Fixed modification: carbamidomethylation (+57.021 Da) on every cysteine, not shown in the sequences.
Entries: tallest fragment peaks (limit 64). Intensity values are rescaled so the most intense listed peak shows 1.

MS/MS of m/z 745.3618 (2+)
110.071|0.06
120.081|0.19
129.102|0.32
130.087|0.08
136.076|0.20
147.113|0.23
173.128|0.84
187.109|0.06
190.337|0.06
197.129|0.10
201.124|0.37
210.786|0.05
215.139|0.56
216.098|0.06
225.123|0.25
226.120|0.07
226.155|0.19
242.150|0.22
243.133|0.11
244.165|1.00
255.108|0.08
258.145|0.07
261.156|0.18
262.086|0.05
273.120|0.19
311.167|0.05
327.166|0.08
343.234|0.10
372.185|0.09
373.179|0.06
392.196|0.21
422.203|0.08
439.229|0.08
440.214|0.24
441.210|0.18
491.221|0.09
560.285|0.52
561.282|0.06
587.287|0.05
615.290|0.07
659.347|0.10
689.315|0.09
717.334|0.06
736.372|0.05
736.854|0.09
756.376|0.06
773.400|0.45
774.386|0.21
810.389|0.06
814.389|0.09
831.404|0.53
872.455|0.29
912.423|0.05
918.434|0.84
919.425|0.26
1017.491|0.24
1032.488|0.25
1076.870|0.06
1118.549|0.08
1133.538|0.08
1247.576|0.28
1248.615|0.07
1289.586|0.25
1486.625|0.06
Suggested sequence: ELGGTCVNVGCVPK
Conf.: 99%
PTMs: only the fixed ones; Elemental formula: C61H104N18O21S2; Share of listed intensity explained: 46%; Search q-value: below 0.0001; From protein: Glutathione reductase (gor, P06715); Residues: 37-50; Species: Escherichia coli
Identified fragments: 147.113 y1 | 244.165 y2 | 343.234 y3 | 560.285 y5 | 659.347 y6 | 773.400 y7 | 872.455 y8 | 1032.488 y9 | 1133.538 y10 | 1247.576 y12 | 243.133 b2 | 717.334 b7 | 129.102 y1-H2O | 130.087 y1-NH3 | 226.155 y2-H2O | 756.376 y7-NH3 | 615.290 y12-H2O 2+ | 225.123 b2-H2O | 440.214 b5-H2O | 912.423 b9-H2O | 215.139 a2 | 736.854 precursor-NH3 2+ | 197.129 internal VP | 216.098 internal GGT | 262.086 internal TC

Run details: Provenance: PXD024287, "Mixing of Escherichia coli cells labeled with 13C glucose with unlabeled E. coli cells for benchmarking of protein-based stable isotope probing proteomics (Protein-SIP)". Sample: Escherichia coli. Experimental condition: strain: K-12; material: cell pellet; medium: M9 minimal medium with glucose. Proteolytic enzyme: trypsin. These are HCD spectra acquired on Q Exactive Plus.